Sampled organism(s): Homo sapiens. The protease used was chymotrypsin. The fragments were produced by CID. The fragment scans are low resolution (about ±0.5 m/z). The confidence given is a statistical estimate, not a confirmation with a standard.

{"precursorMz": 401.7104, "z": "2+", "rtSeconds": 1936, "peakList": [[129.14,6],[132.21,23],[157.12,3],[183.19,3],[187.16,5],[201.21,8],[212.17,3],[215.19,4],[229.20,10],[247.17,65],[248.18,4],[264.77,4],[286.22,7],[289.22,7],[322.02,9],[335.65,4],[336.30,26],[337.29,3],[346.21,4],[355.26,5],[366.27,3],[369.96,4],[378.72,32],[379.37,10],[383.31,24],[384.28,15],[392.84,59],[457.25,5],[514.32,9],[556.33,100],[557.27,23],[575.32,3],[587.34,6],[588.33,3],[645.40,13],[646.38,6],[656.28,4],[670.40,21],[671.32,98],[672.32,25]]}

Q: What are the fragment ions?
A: 132.21: y1, 247.17: y2, 457.25: y4, 514.32: y5, 289.22: b2, 346.21: b3, 556.33: b5, 671.32: b6, 336.30: b6 2+, 229.20: y2-H2O, 656.28: y6-H2O, 392.84: parent-H2O 2+, 557.27: b5 13C, 672.32: b6 13C

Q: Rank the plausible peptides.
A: KC[+57.0215]GPIDL
P(correct): 95%

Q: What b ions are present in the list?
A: b2, b3, b5 and b6.

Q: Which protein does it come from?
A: Collagen alpha-1(VI) chain (COL6A1, P12109), residues 610 to 616.

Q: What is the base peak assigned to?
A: The ion at m/z 556.33 is b5, corresponding to the first 5 residues (KCGPI), charge 1+.

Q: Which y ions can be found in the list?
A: y1, y2, y4 and y5.